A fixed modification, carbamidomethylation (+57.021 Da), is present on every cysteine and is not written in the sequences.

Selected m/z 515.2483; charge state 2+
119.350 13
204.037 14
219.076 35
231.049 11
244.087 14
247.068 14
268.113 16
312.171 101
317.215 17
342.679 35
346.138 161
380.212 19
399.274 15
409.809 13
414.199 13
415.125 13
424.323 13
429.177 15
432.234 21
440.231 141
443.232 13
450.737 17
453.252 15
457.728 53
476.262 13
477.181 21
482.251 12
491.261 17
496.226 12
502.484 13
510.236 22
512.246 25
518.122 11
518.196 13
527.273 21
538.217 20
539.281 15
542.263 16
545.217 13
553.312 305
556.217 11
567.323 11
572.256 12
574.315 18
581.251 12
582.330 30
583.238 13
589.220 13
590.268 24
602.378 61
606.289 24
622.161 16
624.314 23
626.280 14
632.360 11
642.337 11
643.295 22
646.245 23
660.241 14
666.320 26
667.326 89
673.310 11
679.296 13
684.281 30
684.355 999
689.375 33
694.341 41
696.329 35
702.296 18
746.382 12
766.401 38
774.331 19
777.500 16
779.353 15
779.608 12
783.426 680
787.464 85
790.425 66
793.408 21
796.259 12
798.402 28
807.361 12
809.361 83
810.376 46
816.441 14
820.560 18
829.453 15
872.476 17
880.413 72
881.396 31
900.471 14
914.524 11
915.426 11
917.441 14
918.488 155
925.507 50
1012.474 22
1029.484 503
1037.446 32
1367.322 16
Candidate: DMVMLQHR
Match confidence: almost certain, 98%
Molecular formula: C42H72N14O12S2; Monoisotopic mass: 1028.4896 Da; Matched intensity: 63%; Cleavages seen: 6 of 7; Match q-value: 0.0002; Protein match: Saccharopine dehydrogenase [NADP(+), L-glutamate-forming] (PDIGIT_LOCUS6905, A0A9W4UEG8); Location: 374-381; Protein's organism: Periconia digitata; Precursor neutral mass: 1028.482 Da; Order taken from the database: H7-R8
Annotated peaks:
684.355,y5
783.426,y6
1029.484,precursor
553.312,y4
346.138,b3
440.231,y3
312.171,y2
667.326,y5-NH3
457.728,y7²⁺
766.401,y6-NH3
342.679,y5²⁺
219.076,a2
590.268,b5
477.181,b4
247.068,b2
572.256,b5-H2O
Probably co-isolated: DQGQTIAIGK (2+, m/z 515.78): y3 317.215, y6 602.378, b6 643.295, y8 787.464

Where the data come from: Organism of origin: Periconia digitata. Recorded for this sample: strain: Y3 (CNCM I-4278); material: mycelium. Digestion enzyme: trypsin. Measured on timsTOF Pro.